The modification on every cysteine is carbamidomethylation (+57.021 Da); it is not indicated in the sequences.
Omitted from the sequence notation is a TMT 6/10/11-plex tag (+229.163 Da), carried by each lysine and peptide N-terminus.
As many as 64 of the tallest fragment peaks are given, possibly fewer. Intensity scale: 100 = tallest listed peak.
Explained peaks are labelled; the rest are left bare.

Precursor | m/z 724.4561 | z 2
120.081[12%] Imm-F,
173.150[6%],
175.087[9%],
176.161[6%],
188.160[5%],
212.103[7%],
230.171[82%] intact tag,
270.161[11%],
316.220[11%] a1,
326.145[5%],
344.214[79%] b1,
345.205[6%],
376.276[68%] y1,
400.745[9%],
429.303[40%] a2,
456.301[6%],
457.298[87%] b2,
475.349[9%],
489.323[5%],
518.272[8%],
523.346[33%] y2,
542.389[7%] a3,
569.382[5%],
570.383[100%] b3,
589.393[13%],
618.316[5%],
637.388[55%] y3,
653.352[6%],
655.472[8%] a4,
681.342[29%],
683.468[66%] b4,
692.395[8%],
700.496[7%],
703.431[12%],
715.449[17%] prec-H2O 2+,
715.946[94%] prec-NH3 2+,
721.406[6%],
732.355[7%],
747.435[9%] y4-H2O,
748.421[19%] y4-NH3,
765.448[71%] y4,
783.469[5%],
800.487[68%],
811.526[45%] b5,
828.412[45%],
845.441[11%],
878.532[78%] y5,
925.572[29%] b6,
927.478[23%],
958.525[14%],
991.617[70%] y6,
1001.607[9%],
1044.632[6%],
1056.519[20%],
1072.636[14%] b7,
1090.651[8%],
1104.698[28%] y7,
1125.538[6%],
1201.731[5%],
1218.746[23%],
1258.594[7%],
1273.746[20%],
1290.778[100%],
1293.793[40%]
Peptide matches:
* NILLQNFK - 0.99
Monoisotopic mass: 1446.8964 Da
Precursor mass error: +0.8 ppm
Bond coverage: 7 of 7
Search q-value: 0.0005
From protein: DNA-directed RNA polymerase subunit alpha (rpoA, Q8HUH2)
Position in protein: 191-198
Precursor neutral mass: 1446.898 Da
Order not fixed by the main ion series: none

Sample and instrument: Sampled organism(s): Chlamydomonas reinhardtii. The study examines extracellular vesicles released by the green microalga Chlamydomonas reinhardtii at different growth stages and under nitrogen depletion. EV proteomes were compared across logarithmic growth, nitrogen depletion and plateau (stationary) stage cultures, each in triplicate. Recorded for this sample: material: extracellular vesicles from culture medium. Proteins were digested with trypsin. Instrument = Orbitrap Fusion; fragmentation = HCD.